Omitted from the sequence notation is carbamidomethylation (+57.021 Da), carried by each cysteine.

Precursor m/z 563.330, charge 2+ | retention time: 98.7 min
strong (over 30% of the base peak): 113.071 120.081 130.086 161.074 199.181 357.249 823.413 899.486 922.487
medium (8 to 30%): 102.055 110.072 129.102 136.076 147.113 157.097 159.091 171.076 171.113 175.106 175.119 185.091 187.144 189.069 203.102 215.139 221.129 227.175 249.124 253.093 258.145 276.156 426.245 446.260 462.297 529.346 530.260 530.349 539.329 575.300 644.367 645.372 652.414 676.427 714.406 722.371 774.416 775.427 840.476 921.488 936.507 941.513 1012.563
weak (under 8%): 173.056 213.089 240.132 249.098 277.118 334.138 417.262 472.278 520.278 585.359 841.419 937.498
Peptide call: LLGQELDPLK, 0.99
Mods: none
Chemical formula: C51H88N12O16
Theoretical neutral mass: 1124.6441 Da
Share of listed intensity explained: 22%
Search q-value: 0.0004
Neutral mass: 1124.645 Da
Stretches of unproven order: G3-Q4, P8-L9
Assigned peaks:
* 147.113 = y1+
* 357.249 = y3+
* 472.278 = y4+
* 585.359 = y5+
* 714.406 = y6+
* 899.486 = y8+
* 1012.563 = y9+
* 227.175 = b2+
* 129.102 = y1-H2O+
* 130.086 = y1-NH3+
* 199.181 = a2+
* 102.055 = imm(E)
Apparently also in the isolation window: GMITFEGLEK, charge 2, m/z 562.79; its peaks: b2+ 189.069, y2+ 276.156, y4+ 446.260, y5+ 575.300, y6+ 722.371, y7+ 823.413, y8+ 936.507

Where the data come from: The origin of the sample is Sus scrofa domesticus. Peptides were generated by digestion with trypsin. How were the spectra acquired? On Q Exactive HF, using HCD.